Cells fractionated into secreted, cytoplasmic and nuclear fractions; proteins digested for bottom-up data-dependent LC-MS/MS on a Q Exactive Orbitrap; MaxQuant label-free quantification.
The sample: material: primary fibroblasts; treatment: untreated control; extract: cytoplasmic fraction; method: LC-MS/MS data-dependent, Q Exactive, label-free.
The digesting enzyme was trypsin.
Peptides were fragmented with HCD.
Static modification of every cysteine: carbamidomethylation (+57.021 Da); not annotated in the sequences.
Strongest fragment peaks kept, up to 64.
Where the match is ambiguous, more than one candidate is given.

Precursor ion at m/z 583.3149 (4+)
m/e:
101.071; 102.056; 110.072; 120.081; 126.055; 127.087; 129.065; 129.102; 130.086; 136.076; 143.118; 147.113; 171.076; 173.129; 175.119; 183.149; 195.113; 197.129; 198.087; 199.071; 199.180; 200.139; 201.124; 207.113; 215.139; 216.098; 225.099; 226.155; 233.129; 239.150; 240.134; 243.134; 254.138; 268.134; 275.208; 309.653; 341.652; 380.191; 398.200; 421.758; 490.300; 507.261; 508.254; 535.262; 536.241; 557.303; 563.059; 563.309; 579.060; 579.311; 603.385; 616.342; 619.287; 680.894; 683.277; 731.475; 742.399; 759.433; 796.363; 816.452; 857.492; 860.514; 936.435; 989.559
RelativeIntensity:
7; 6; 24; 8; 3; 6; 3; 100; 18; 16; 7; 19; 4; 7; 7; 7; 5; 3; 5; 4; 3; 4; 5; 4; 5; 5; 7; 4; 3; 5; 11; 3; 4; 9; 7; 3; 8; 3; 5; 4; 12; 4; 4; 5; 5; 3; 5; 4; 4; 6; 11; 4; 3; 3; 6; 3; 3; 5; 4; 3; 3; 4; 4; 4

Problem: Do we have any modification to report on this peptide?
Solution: Yes, report oxidation on M6.

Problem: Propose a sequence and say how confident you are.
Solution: QSLSHM(+15.99)LSAKLEEEKLSQKK (confidence 99%)

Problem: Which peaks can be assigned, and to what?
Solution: y1 147.113, y2 275.208, y4 490.300, y5 603.385, y6 731.475, y7 860.514, y8 989.559, y10 2+ 616.342, y13 2+ 759.433, b2 216.098, y1-H2O 129.102, y1-NH3 130.086, y7-H2O 2+ 421.758, b2-H2O 198.087, b2-NH3 199.071, b4-H2O 398.200, b5-H2O 535.262, b5-NH3 536.241, b5-H2O 2+ 268.134, b6-NH3 683.277, b6-H2O 2+ 341.652, b7-NH3 796.363, a1 101.071, prec-NH3 4+ 579.060, imm. E 102.056, imm. H 110.072, prec-NH3 4+ M+1 579.311

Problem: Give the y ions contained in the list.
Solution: y1, y2, y4, y5, y6, y7, y8, y10 and y13.

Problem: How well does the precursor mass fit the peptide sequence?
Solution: Referenced to the computed m/z of 583.3151, the error is -0.3 ppm.